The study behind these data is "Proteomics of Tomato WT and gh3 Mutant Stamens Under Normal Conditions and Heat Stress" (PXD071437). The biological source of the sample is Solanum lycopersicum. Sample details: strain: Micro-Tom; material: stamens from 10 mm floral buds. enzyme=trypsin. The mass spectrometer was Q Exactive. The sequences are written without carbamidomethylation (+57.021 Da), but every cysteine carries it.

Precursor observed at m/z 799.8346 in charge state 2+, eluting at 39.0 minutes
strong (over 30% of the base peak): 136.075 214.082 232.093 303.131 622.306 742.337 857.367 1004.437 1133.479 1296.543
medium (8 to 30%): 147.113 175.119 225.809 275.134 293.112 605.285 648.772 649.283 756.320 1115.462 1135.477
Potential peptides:
1. SSGAYEFDHNNMAR (confidence 99%)
Share of listed intensity explained: 88%
Cleavages seen: 9 of 13
Source protein: Peptidase M1 alanyl aminopeptidase C-terminal domain-containing protein (A0A3Q7HW79)
Location: 289-302
Observed mass: 1597.655 Da
Annotated peaks: 175.119 (y1) | 605.285 (y5) | 742.337 (y6) | 857.367 (y7) | 1004.437 (y8) | 1133.479 (y9) | 1296.543 (y10) | 648.772 (y10²⁺) | 756.320 (y13²⁺) | 232.093 (b3) | 303.131 (b4) | 1115.462 (y9-H2O) | 214.082 (b3-H2O) | 275.134 (a4) | 293.112 (int. YE) | 136.075 (immonium Y)